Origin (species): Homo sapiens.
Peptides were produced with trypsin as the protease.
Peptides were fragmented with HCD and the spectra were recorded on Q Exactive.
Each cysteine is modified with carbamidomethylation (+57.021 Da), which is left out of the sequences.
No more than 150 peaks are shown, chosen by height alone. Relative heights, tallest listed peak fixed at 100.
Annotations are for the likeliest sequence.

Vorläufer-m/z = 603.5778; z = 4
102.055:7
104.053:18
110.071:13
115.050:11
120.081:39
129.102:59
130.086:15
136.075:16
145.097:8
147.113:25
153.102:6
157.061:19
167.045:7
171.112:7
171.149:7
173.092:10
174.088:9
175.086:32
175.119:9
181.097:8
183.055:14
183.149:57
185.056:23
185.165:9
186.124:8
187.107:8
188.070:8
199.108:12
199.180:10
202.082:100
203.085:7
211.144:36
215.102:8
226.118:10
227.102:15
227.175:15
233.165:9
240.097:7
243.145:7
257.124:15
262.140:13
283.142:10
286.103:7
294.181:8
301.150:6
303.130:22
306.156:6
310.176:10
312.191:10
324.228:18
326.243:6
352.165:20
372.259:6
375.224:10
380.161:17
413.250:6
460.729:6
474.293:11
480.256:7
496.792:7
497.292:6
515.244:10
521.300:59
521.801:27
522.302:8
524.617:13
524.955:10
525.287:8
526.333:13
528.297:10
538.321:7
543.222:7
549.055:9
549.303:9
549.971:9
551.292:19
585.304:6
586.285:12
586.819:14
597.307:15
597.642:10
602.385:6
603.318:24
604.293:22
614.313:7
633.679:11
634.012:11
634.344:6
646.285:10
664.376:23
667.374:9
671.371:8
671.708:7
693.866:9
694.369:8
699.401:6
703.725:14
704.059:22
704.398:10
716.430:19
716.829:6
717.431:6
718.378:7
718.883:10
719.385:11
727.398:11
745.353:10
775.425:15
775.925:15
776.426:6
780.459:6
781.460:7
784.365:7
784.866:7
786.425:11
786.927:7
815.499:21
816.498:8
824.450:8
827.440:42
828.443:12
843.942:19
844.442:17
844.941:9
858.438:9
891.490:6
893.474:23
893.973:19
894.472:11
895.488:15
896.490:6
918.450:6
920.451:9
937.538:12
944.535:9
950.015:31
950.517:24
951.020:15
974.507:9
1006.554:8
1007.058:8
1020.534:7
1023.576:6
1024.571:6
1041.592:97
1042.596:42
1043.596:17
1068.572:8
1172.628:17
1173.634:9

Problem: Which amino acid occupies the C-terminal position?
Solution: Lysine, symbol K.

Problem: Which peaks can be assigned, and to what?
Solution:
m/z 147.113: y1 +K
m/z 262.140: y2 +D
m/z 375.224: y3 +L
m/z 474.293: y4 +V
m/z 716.430: y6 +NK
m/z 815.499: y7 +V
m/z 944.535: y8 +E
m/z 1041.592: y9 +P
m/z 521.300: y9++
m/z 1172.628: y10 +M
m/z 586.819: y10++
m/z 693.866: y12++ +DV
m/z 786.425: y14++ +GK
m/z 524.617: y14+++
m/z 843.942: y15++ +D
m/z 893.474: y16++ +V
m/z 950.015: y17++ +L
m/z 633.679: y17+++
m/z 1006.554: y18++ +I
m/z 671.371: y18+++
m/z 703.725: y19+++ +P
m/z 775.425: y21+++ +NT
m/z 202.082: b2 +SN
m/z 303.130: b3 +T
m/z 129.102: y1-H2O
m/z 130.086: y1-NH3
m/z 699.401: y6-NH3
m/z 1023.576: y9-H2O
m/z 1024.571: y9-NH3
m/z 185.056: b2-NH3
m/z 286.103: b3-NH3
m/z 174.088: a2
m/z 171.112: TP-CO internal
m/z 181.097: TP-H2O internal
m/z 183.149: PI-CO internal
m/z 186.124: GK internal
m/z 187.107: VD-CO internal
m/z 199.108: TP internal
m/z 199.180: IL-CO internal
m/z 211.144: PI internal
m/z 215.102: VD internal
m/z 227.102: PE internal
m/z 227.175: IL internal
m/z 243.145: NK internal
m/z 294.181: TPI-H2O internal
m/z 301.150: DGK internal
m/z 312.191: TPI internal
m/z 324.228: PIL internal
m/z 326.243: ILV internal
m/z 538.321: PILVD internal
m/z 667.374: PEVNKV internal
m/z 102.055: immonium E
m/z 104.053: immonium M
m/z 203.085: b2 iso1
m/z 521.801: y9++ iso1
m/z 522.302: y9++ iso2
m/z 524.955: y14+++ iso1
m/z 525.287: y14+++ iso2
m/z 634.012: y17+++ iso1
m/z 634.344: y17+++ iso2
m/z 671.708: y18+++ iso1
m/z 694.369: y12++ iso1
m/z 704.059: y19+++ iso1
m/z 704.398: y19+++ iso2
m/z 717.431: y6 iso1
m/z 786.927: y14++ iso1
m/z 816.498: y7 iso1
m/z 844.442: y15++ iso1
m/z 844.941: y15++ iso2
m/z 893.973: y16++ iso1
m/z 894.472: y16++ iso2
m/z 950.517: y17++ iso1
m/z 951.020: y17++ iso2
m/z 1007.058: y18++ iso1
m/z 1042.596: y9 iso1
m/z 1043.596: y9 iso2
m/z 1173.634: y10 iso1

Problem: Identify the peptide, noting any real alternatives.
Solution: SNTPILVDGKDVMPEVNKVLDK (firm, 99%)

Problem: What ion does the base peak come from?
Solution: m/z 202.082 corresponds to b2, i.e. the first 2 residues (SN), charge 1+.